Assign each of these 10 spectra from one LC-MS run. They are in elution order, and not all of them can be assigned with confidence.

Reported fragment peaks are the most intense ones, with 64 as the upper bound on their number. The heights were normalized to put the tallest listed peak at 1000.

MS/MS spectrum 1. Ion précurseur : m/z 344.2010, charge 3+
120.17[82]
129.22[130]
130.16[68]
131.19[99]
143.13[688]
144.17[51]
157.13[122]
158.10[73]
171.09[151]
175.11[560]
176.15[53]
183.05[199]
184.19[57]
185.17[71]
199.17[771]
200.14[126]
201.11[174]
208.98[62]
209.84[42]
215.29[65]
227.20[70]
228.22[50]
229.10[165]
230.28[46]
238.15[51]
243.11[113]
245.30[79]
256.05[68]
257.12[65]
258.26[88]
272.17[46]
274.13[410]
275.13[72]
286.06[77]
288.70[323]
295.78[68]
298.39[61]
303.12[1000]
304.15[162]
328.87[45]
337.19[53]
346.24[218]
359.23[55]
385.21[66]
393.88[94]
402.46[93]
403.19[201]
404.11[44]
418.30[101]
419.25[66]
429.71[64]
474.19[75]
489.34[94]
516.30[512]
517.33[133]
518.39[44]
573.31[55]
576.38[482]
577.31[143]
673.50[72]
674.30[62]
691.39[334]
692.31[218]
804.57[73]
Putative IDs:
- LILDSADKR - firm
Molecular formula: C44H79N13O15 | Calculated monoisotopic mass: 1029.5819 Da | Backbone bonds with an ion: 7 of 8 | Observed mass: 1029.581 Da
Peak identities: 175.11 y_1, 303.12 y_2, 418.30 y_3, 489.34 y_4, 245.30 y_4++, 576.38 y_5, 288.70 y_5++, 691.39 y_6, 346.24 y_6++, 804.57 y_7, 403.19 y_7++, 227.20 b_2, 157.13 y_1-H2O, 393.88 y_7-H2O++, 199.17 a_2, 577.31 y_5 13C

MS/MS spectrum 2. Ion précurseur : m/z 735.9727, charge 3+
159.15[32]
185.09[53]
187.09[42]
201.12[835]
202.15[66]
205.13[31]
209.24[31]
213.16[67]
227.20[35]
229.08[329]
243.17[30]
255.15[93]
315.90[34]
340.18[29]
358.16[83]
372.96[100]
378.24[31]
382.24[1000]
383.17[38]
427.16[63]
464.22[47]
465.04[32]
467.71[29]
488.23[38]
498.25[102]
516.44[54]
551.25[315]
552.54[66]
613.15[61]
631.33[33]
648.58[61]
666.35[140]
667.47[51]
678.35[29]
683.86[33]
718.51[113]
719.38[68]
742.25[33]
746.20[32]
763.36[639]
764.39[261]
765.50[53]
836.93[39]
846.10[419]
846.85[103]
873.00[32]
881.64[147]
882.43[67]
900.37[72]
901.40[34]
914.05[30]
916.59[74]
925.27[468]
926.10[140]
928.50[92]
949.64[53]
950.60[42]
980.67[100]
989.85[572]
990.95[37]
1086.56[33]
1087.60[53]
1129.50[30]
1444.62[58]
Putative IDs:
- DLESAPREDDEGEPDSSSRD - firm
Molecular formula: C85H132N26O43 | Calculated monoisotopic mass: 2204.8942 Da | Backbone bonds with an ion: 9 of 19 | Observed mass: 2204.896 Da
Peak identities: 464.22 y_4, 551.25 y_5, 666.35 y_6, 763.36 y_7, 382.24 y_7++, 846.10 y_15++, 881.64 y_16++, 925.27 y_17++, 989.85 y_18++, 229.08 b_2, 358.16 b_3, 613.15 b_6, 836.93 y_15-H2O++, 980.67 y_18-H2O++, 340.18 b_3-H2O, 427.16 b_4-H2O, 498.25 b_5-H2O, 201.12 a_2, 488.23 a_5, 667.47 y_6 13C, 764.39 y_7 13C

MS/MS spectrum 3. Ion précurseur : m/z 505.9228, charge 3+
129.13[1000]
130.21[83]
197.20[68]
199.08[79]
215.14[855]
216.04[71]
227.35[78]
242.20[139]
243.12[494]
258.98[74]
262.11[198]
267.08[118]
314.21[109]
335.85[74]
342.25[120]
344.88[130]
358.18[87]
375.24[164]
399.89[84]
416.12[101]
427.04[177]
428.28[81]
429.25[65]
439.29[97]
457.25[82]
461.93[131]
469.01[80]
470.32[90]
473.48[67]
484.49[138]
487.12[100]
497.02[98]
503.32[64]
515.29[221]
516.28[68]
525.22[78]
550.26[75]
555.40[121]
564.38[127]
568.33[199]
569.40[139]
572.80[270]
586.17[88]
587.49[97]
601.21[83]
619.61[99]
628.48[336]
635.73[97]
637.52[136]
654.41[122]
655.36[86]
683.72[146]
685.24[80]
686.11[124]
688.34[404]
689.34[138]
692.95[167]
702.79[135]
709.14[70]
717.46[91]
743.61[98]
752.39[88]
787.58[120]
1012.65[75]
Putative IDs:
- MDASTPLATAERPR - speculative
Observed mass: 1514.747 Da
Peak identities: 215.14 y_3++, 628.48 y_5, 457.25 y_8++, 635.73 y_12++, 692.95 y_13++

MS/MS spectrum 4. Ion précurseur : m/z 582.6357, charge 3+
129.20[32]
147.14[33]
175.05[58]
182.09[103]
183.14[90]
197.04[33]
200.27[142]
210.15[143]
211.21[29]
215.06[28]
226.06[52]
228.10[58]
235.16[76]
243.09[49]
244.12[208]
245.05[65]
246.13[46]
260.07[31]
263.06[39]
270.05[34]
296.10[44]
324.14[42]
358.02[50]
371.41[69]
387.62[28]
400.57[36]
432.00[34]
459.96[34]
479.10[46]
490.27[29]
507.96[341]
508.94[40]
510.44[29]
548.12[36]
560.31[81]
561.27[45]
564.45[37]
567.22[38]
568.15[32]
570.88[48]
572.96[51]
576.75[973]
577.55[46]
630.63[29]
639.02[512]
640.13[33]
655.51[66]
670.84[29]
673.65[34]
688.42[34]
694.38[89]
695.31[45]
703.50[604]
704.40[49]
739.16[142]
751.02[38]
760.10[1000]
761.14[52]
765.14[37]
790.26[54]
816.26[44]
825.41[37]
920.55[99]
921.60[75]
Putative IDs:
- QVIEDFGGGTASGRPVR - good
Molecular formula: C74H120N24O25 | Calculated monoisotopic mass: 1744.8856 Da | Backbone bonds with an ion: 6 of 16 | Observed mass: 1744.885 Da
Peak identities: 175.05 y_1, 507.96 y_11++, 639.02 y_13++, 703.50 y_14++, 760.10 y_15++, 228.10 b_2, 688.42 b_14++, 694.38 y_14-H2O++, 210.15 b_2-H2O, 200.27 a_2, 576.75 precursor-H2O+++

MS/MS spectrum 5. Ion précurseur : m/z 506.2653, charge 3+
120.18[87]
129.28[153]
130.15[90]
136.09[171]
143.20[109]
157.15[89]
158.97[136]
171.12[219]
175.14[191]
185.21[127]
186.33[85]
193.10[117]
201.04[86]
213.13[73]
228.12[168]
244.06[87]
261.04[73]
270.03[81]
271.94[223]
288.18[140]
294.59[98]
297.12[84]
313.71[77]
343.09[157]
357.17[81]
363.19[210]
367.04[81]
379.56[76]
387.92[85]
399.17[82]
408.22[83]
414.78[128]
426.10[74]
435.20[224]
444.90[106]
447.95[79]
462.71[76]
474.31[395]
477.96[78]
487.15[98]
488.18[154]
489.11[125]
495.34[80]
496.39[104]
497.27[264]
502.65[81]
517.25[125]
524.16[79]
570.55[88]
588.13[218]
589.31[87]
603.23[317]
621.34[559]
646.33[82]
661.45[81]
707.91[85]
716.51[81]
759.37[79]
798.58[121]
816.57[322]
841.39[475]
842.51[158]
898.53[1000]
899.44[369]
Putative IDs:
- M[Oxidation]LQQAIGGVEGEIR - firm
Molecular formula: C63H109N19O22S | Calculated monoisotopic mass: 1515.7715 Da | Backbone bonds with an ion: 10 of 13 | Observed mass: 1515.774 Da
Peak identities: 175.14 y_1, 288.18 y_2, 474.31 y_4, 603.23 y_5, 759.37 y_7, 816.57 y_8, 261.04 b_2, 517.25 b_4, 588.13 b_5, 379.56 b_7++, 408.22 b_8++, 157.15 y_1-H2O, 399.17 y_3-H2O or b_8-H2O++, 589.31 b_5 13C

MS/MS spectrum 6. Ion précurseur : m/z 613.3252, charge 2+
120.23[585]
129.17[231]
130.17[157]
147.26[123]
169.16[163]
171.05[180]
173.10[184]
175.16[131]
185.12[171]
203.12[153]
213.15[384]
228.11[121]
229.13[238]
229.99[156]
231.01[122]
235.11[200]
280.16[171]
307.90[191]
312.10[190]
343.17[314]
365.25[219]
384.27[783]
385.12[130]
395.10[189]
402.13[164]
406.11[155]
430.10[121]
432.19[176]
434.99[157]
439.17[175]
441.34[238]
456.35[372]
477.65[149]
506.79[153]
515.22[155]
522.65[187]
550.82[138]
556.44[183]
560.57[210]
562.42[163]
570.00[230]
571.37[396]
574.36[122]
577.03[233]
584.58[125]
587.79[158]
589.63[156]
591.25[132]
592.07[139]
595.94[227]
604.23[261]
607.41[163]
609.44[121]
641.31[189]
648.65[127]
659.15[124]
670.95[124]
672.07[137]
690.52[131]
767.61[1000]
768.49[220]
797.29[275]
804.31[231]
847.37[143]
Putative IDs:
- ETLDPVDLPAR - firm
Molecular formula: C53H88N14O19 | Calculated monoisotopic mass: 1224.6350 Da | Backbone bonds with an ion: 6 of 10 | Observed mass: 1224.636 Da
Peak identities: 175.16 y_1, 343.17 y_3, 456.35 y_4, 571.37 y_5, 767.61 y_7, 384.27 y_7++, 556.44 b_5, 228.11 y_2-H2O, 229.13 y_2-NH3, 213.15 b_2-H2O, 441.34 b_4-H2O, 203.12 a_2, 604.23 precursor-H2O++, 768.49 y_7 13C

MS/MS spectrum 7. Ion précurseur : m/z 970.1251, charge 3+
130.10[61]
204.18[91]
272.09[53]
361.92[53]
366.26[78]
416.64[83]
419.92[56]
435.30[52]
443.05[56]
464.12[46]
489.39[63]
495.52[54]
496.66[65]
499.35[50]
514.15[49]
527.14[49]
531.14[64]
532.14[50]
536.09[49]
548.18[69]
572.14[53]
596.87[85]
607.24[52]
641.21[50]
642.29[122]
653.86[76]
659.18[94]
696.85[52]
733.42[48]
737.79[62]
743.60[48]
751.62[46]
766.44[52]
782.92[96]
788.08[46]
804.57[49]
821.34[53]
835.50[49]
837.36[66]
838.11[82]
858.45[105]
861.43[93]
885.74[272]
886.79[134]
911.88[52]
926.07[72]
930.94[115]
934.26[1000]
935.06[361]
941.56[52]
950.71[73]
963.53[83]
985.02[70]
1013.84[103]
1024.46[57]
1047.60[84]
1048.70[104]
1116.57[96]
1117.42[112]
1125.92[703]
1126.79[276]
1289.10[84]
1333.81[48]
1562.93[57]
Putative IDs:
- ADDNDQPGAGTPPPATDIKPVSITDEMR - good
Molecular formula: C121H194N34O47S | Calculated monoisotopic mass: 2907.3556 Da | Backbone bonds with an ion: 10 of 27 | Observed mass: 2907.353 Da
Peak identities: 435.30 y_3, 950.71 y_8, 1047.60 y_9, 885.74 y_16++, 934.26 y_17++, 1048.70 y_20++, 1125.92 y_22++, 531.14 b_5, 659.18 b_6, 941.56 b_10, 1333.81 b_14, 1116.57 y_22-H2O++, 514.15 b_5-NH3, 641.21 b_6-H2O, 642.29 b_6-NH3, 1024.46 b_11-H2O, 858.45 b_18-H2O++

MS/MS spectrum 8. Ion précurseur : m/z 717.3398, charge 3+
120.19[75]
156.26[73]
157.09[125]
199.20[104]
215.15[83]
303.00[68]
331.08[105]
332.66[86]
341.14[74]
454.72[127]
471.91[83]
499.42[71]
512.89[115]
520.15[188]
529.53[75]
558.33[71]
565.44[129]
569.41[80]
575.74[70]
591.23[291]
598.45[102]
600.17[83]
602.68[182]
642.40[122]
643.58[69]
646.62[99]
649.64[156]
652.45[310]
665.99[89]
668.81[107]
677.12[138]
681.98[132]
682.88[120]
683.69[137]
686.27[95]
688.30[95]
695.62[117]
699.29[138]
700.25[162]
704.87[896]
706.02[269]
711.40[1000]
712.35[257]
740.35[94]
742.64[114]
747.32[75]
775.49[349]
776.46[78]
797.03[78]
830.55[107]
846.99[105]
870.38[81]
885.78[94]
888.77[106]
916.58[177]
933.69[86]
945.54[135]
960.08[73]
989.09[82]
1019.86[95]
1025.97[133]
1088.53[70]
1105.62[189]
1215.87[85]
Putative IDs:
- NSMAC[Carbamidomethyl]VALPTC[Carbamidomethyl]GLALAESER - good
Molecular formula: C87H148N26O31S3 | Calculated monoisotopic mass: 2148.9966 Da | Backbone bonds with an ion: 6 of 19 | Observed mass: 2148.998 Da
Peak identities: 520.15 y_4, 591.23 y_5, 775.49 y_7, 945.54 y_9, 1105.62 y_10, 652.45 y_12++, 688.30 b_13++, 157.09 y_1-H2O, 1088.53 y_10-NH3, 711.40 precursor-H2O+++, 776.46 y_7 13C

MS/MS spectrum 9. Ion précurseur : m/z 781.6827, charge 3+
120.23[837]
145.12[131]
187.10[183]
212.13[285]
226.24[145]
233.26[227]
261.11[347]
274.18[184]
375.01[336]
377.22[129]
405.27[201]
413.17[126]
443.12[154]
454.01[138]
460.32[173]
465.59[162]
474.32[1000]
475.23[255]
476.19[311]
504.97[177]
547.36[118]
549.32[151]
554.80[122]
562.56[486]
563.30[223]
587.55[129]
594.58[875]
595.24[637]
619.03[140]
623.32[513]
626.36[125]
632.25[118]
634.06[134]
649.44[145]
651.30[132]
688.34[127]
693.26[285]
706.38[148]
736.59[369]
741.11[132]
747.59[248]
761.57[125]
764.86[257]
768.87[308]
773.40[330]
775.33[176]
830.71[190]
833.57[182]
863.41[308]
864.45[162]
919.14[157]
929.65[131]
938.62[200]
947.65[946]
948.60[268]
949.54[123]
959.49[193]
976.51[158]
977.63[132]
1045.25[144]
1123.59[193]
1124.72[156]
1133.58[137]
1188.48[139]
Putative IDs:
- MNEMIEDIFSGEPNLSMTER - firm
Molecular formula: C97H155N25O36S3 | Calculated monoisotopic mass: 2342.0229 Da | Backbone bonds with an ion: 9 of 19 | Observed mass: 2342.026 Da
Peak identities: 405.27 y_3, 623.32 y_5, 736.59 y_6, 947.65 y_8, 474.32 y_8++, 1133.58 y_10, 741.11 y_13++, 863.41 b_7, 976.51 b_8, 1123.59 b_9, 562.56 b_9++, 747.59 b_13++, 959.49 b_8-NH3, 375.01 b_6++ or b_3, 120.23 imm(F), 864.45 b_7 13C, 948.60 y_8 13C, 1124.72 b_9 13C

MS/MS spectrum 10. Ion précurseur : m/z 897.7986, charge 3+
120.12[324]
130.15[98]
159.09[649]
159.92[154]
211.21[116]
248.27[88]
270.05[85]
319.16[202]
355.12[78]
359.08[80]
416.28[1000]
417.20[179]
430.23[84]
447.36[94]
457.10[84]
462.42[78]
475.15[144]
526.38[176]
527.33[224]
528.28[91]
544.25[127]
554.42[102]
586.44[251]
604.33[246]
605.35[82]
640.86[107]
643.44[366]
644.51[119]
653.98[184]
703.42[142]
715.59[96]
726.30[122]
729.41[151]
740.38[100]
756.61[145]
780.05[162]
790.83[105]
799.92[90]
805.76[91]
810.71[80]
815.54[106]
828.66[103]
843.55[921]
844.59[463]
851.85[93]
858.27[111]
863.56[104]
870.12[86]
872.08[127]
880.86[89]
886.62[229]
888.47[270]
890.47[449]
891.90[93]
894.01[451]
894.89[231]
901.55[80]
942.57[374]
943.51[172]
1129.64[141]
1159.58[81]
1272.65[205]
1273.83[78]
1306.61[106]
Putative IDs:
- AAGFGAEPLSSGNFIGSWVSLVQPATK - firm
Molecular formula: C123H187N31O37 | Calculated monoisotopic mass: 2690.3704 Da | Backbone bonds with an ion: 14 of 26 | Observed mass: 2690.374 Da
Peak identities: 248.27 y_2, 319.16 y_3, 416.28 y_4, 544.25 y_5, 643.44 y_6, 756.61 y_7, 843.55 y_8, 942.57 y_9, 1272.65 y_12, 475.15 b_6, 604.33 b_7, 901.55 b_10, 1159.58 b_13, 1306.61 b_14, 653.98 b_14++, 130.15 y_1-NH3, 526.38 y_5-H2O, 527.33 y_5-NH3, 1129.64 b_23-H2O++, 891.90 precursor-H2O+++, 120.12 imm(F), 159.09 imm(W), 417.20 y_4 13C, 528.28 y_5-NH3 13C, 605.35 b_7 13C, 644.51 y_6 13C, 844.59 y_8 13C, 943.51 y_9 13C, 1273.83 y_12 13C

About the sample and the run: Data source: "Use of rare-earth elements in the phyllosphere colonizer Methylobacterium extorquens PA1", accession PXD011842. Sample species: Methylorubrum extorquens PA1. Experimental condition: strain: PA1; material: bacterial cells; setting: in planta (Arabidopsis thaliana phyllosphere). Digestion of the proteins employed trypsin. The peptide ions were fragmented by HCD; the mass spectrometer was Orbitrap Fusion. Fragment m/z values are accurate only to about 0.5.